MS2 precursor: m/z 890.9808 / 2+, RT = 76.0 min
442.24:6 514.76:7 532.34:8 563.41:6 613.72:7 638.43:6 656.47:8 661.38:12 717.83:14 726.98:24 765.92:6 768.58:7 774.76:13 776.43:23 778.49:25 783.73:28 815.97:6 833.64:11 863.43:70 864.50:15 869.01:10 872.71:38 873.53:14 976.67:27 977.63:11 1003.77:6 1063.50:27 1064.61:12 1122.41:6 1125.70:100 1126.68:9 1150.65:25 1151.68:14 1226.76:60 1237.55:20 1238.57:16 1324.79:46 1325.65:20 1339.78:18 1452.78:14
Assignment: DNVLITPHIGSASVTTR (99%)
Chemical formula: C76H129N23O26
Theoretical neutral mass: 1779.9479 Da
Bond coverage: 9 of 16
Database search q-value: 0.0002
Source protein: D-isomer specific 2-hydroxyacid dehydrogenase (NWMN_0801, A0A0H3KBQ5)
Precursor neutral mass: 1779.947 Da
Order taken from the database: H8-I9, G10-A12, S13-R17
Labelled peaks: 442.24: b4; 514.76: y10^2; 563.41: y5; 638.43: b6-18; 656.47: b6; 726.98: y14^2; 776.43: y15^2; 778.49: y8; 833.64: y16^2; 1003.77: b9; 1125.70: y11; 1126.68: y11 iso1; 1226.76: y12; 1339.78: y13; 1452.78: y14

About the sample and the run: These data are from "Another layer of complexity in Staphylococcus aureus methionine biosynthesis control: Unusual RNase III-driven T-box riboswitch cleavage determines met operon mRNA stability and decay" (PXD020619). The biological source of the sample is Staphylococcus aureus subsp. aureus str. Newman. Enzymatic digestion was performed using trypsin. Fragmentation used: CID. The fragment scans are low resolution (about ±0.5 m/z).